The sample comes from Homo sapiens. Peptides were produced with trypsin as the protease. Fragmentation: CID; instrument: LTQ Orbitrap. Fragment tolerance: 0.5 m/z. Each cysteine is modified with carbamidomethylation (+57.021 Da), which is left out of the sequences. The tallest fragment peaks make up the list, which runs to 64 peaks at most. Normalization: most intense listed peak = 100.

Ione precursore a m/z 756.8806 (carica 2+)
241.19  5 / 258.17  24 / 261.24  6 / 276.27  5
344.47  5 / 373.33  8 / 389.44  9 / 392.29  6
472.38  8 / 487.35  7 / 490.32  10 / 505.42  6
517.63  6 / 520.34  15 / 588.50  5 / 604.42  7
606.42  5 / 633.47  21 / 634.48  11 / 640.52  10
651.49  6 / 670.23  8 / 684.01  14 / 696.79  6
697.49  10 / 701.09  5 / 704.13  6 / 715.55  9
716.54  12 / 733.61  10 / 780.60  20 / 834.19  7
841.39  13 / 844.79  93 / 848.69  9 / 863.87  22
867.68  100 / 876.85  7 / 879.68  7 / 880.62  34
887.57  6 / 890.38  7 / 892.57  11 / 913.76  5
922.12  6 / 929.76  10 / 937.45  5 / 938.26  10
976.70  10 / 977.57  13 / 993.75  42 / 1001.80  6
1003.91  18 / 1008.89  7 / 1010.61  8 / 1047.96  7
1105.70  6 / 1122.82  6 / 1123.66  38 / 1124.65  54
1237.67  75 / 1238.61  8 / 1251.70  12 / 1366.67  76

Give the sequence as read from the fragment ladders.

For precursor m/z 756.8806 and charge 2+: neutral mass 1511.747 Da.

The y series is read from the C-terminus and starts from water plus a proton (19.018):
y2 276.27: +257.25 = a gap that may be A + W, or C(+57.02) + P, or E + K/Q, or R + T (this step gives no order)
y3 389.44: +113.17 = L/I
y4 520.34: +130.90 = M
y5 633.47: +113.13 = L/I
y6 780.60: +147.13 = F
y7 879.68: +99.08 = V
y9 1123.66: +243.98 = a gap that may be D + E, or F + P, or L/I + M, or M(+15.99) + P (this step gives no order)
y10 1251.70: +128.04 = K/Q
Gap from the last y ion to MH+: 261.05 = a gap that may be C(+57.02) + T, or F + N, or M(+15.99) + N (this step gives no order)

The b ions, taken from the N-terminus, build up from a proton (1.007):
b(n) 487.35: +486.34 = a gap of unknown composition
b(n) 733.61: +246.26 = a gap that may be D + M, or F + V, or M(+15.99) + V (this step gives no order)
b(n) 880.62: +147.01 = F
b(n) 993.75: +113.13 = L/I
b(n) 1124.65: +130.90 = M
b(n) 1237.67: +113.02 = L/I
b(n) 1366.67: +129.00 = E
Interval from the last b ion to the full peptide (MH+ less H2O): 128.07 = K/Q

Between the cleavages of b 487.35 and y 1123.66, by the precursor mass: 97.25 = P
Between the cleavages of b 487.35 and y 879.68, by the precursor mass: 146.73 = F

What the steps support is (261.05 Da)(K/Q)PFVFLMLE(K/Q); they leave the rest open. Mass does not tell L from I, so L stands for either.

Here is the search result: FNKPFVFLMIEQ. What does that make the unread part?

The gap of 261.05 is FN, calculated 261.111.
The peptide's calculated mass is 1511.785 Da.

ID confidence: very high
What each peak is:
276.27: y2 +EQ
389.44: y3 +I
520.34: y4 +M
633.47: y5 +L
780.60: y6 +F
879.68: y7 +V
1123.66: y9 +PF
1251.70: y10 +K
487.35: b4
733.61: b6 +FV
880.62: b7 +F
993.75: b8 +L
1124.65: b9 +M
1237.67: b10 +I
1366.67: b11 +E
258.17: y2-H2O
1105.70: y9-H2O
373.33: b3-NH3
715.55: b6-H2O
716.54: b6-NH3
976.70: b8-NH3
606.42: a5
1238.61: b10 isotope